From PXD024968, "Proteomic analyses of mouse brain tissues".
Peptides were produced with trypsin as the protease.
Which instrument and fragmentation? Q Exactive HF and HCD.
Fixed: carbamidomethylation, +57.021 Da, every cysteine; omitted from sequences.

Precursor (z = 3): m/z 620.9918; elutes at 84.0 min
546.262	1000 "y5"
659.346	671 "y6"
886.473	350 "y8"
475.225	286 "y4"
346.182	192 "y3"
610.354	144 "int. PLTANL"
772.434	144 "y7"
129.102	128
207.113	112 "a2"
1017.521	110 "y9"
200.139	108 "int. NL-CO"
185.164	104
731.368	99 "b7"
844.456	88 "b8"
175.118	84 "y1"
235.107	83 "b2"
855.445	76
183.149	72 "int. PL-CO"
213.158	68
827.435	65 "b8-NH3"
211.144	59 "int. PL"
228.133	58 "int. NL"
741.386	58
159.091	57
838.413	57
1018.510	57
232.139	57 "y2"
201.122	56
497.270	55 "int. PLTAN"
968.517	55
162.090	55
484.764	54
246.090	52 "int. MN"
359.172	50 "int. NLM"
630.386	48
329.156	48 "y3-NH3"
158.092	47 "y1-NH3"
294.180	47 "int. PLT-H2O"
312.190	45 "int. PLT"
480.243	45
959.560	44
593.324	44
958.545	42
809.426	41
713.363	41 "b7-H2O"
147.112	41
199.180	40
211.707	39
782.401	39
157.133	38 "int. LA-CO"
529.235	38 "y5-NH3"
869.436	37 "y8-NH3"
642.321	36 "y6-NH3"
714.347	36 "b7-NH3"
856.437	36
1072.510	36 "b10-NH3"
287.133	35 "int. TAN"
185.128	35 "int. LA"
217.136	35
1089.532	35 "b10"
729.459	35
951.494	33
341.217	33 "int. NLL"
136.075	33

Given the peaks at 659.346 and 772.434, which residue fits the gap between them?
A difference of 113.088 is observed; it matches leucine or isoleucine (L/I), residue mass 113.084.

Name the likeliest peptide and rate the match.
FSPLTANLMNLLAENGR (confidence 0.99)

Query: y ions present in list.
y1, y2, y3, y4, y5, y6, y7, y8 and y9.

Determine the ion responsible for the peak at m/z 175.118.
You are looking at y1 at m/z 175.118, which corresponds to the last residue (R), charge 1+.